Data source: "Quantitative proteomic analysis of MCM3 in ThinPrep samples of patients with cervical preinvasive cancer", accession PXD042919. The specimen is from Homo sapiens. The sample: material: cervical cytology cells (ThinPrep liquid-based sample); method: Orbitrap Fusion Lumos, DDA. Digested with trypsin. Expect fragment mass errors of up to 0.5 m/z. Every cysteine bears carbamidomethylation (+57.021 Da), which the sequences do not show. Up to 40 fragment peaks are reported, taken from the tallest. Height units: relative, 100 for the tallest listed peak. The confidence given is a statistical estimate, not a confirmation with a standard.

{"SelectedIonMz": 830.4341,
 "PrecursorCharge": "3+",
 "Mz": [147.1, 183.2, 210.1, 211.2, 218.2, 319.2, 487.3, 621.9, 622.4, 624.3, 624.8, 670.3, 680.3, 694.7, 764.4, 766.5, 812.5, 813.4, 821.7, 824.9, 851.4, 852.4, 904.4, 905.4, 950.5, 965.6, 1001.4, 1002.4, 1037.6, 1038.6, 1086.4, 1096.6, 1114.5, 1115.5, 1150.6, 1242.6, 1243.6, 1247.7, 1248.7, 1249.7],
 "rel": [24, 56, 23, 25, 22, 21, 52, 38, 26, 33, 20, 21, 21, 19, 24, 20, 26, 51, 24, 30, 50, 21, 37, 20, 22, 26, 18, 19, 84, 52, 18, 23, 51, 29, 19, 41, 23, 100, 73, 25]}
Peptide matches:
1. TSE[+14.0157]TKHDTSLKPISVSYNPATAK (0.50)
2. TSETK[+14.0157]HDTSLKPISVSYNPATAK (0.20)
3. TSETKHD[+14.0157]TSLKPISVSYNPATAK (0.10)
The site of the modification is ambiguous.
From protein: Carbonic anhydrase 1 (CA1, P00915)
What each peak is, taking the likeliest candidate: 147.1 y1, 218.2 y2, 319.2 y3, 487.3 y5, 621.9 b11++, 624.3 y12++, 670.3 b12++ or a6, 680.3 b6-H2O, 764.4 y7, 813.4 b7, 851.4 y8, 852.4 y8 isotope, 950.5 y9, 1001.4 b9, 1002.4 b18++, 1037.6 y10, 1038.6 y10 isotope, 1096.6 b10-H2O, 1114.5 b10, 1115.5 b10 isotope, 1150.6 y11, 1242.6 b11, 1243.6 b11 isotope, 1247.7 y12, 1248.7 y12 isotope